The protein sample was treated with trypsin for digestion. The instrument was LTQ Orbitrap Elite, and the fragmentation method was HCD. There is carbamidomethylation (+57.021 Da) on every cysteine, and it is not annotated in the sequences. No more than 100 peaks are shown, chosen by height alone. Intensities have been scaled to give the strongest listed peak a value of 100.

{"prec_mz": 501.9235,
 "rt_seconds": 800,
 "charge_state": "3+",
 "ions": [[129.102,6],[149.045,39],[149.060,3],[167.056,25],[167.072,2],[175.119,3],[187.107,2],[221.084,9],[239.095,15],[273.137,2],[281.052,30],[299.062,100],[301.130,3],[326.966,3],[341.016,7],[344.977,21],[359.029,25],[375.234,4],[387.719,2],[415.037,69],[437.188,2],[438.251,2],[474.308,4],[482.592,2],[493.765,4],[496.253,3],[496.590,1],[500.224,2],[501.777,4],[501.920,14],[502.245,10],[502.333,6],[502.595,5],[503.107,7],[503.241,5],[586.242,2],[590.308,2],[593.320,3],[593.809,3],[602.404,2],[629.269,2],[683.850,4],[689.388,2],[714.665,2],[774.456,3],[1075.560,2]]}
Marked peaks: 175.119: y1 +R, 375.234: y3 +TV, 474.308: y4 +V, 602.404: y5 +K, 774.456: y7 +GD, 438.251: y8²⁺ +T, 1075.560: y10 +AE, 683.850: y12²⁺ +YQ, 301.130: b2 +HY, 500.224: b4 +QA, 629.269: b5 +E, 493.765: y9-H2O²⁺, 593.320: y11-H2O²⁺, 593.809: y11-NH3²⁺, 273.137: a2, 496.253: precursor-NH3³⁺, 501.920: precursor³⁺, 496.590: precursor-NH3³⁺ isotope
Peptide matches:
#1 HYQAETGDKVTVR - probable, 90%
Modifications: none
Molecular formula: C64H102N20O22
Precursor mass error: +0.6 ppm
Matched intensity: 13%
Backbone bonds with an ion: 10 of 12
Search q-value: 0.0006
Order not shown by the fragments: G7-D8, T11-V12